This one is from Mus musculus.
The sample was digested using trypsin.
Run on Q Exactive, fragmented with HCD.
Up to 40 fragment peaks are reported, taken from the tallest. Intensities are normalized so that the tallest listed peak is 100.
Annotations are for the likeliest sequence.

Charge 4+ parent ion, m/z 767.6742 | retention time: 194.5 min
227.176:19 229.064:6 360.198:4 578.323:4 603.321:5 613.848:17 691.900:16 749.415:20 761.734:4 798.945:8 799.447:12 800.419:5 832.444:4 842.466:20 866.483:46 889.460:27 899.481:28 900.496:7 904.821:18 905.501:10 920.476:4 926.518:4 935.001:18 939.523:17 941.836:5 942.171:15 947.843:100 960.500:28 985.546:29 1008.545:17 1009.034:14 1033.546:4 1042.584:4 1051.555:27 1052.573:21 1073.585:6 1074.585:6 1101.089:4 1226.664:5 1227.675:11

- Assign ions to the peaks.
  227.176 -> b2, 360.198 -> y3, 691.900 -> y12^2+, 749.415 -> y13^2+, 798.945 -> y14^2+, 799.447 -> y14^2+ isotope, 842.466 -> y15^2+, 866.483 -> y23^3+, 899.481 -> y16^2+, 904.821 -> y24^3+, 935.001 -> y17^2+, 939.523 -> b8, 947.843 -> y25^3+, 985.546 -> y26^3+, 1008.545 -> y18^2+

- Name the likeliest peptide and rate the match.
  IIEDLRAQIFANSVDNARIVLQIDNAR
Assignment confidence: very strong

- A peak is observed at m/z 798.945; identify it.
  Assignment for m/z 798.945: y14^2+, i.e. the last 14 residues (VDNARIVLQIDNAR), charge 2+.

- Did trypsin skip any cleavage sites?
  The chain stayed uncut after R6 and R18, which makes 2.